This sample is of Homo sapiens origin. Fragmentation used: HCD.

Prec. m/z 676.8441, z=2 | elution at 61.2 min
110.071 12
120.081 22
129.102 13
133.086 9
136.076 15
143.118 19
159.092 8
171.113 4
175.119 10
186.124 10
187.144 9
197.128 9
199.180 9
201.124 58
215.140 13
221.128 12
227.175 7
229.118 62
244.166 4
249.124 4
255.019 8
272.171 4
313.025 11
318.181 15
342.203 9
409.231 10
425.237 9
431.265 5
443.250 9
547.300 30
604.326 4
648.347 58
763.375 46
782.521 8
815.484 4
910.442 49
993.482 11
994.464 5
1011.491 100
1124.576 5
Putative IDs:
1. DLITFDTPFAGR, 0.99
Modifications: none
Formula: C62H93N15O19
Calculated mass: 1351.6772 Da
Error: -2.6 ppm
Protein match: Biotinidase (BTD, P43251)
Residues: 228-239
Organism: Homo sapiens
Neutral mass: 1351.674 Da
Order not fixed by the main ion series: D1-L2, P8-G11
Explained peaks: immonium F 120.081, y1 175.119, internal IT-CO 187.144, internal IT-H2O 197.128, internal LI-CO 199.180, a2 201.124, internal IT 215.140, internal TF-CO 221.128, internal LI 227.175, b2 229.118, internal TF 249.124, b3 342.203, b4-H2O 425.237, b4 443.250, y5 547.300, y6 648.347, y7 763.375, y8 910.442, y9-H2O 993.482, y9-NH3 994.464, y9 1011.491, y10 1124.576